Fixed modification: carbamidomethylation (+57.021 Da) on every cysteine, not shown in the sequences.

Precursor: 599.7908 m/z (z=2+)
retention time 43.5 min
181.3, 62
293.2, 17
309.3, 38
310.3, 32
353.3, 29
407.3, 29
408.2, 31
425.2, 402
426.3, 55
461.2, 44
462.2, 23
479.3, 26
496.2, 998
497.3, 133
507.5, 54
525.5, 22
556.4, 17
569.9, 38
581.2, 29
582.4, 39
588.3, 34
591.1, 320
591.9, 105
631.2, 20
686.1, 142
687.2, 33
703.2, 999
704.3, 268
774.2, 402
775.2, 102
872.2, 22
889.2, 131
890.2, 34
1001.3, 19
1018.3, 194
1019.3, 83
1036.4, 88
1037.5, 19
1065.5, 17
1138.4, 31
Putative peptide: R[Label:13C(6)]FDYDWER[Label:13C(6)]
Posterior probability: 99%
Chemical formula: C42[13C]12H71N15O16; Mass error: +5.4 ppm; Bond coverage: 5 of 7; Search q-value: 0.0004; Measured neutral mass: 1197.567 Da; Order not fixed by the main ion series: F2-D3, W6-E7
Fragment assignments:
- 181.3: y1
- 407.3: b3-H2O
- 408.2: b3-NH3
- 425.2: b3
- 426.3: b3 13C
- 479.3: y3-NH3
- 496.2: y3
- 497.3: y3 13C
- 588.3: b4
- 591.1: precursor-H2O 2+
- 686.1: b5-NH3
- 687.2: b5-NH3 13C
- 703.2: b5
- 704.3: b5 13C
- 774.2: y5
- 775.2: y5 13C
- 889.2: y6 or b6
- 1001.3: b7-NH3
- 1018.3: b7
- 1019.3: b7 13C
- 1036.4: y7
- 1037.5: y7 13C

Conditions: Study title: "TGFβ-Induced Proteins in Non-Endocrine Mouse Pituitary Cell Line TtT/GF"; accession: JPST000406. The material is from Mus musculus. Conditions of this sample: strain: TtT/GF; material: cultured cells; silac mix: vehicle (light) and SB431542 TGFβ receptor I inhibitor (heavy); fraction: fraction 4. Digestion enzyme: trypsin. Which instrument? LTQ Orbitrap. Low-resolution MS/MS; allow 0.5 m/z on fragment masses.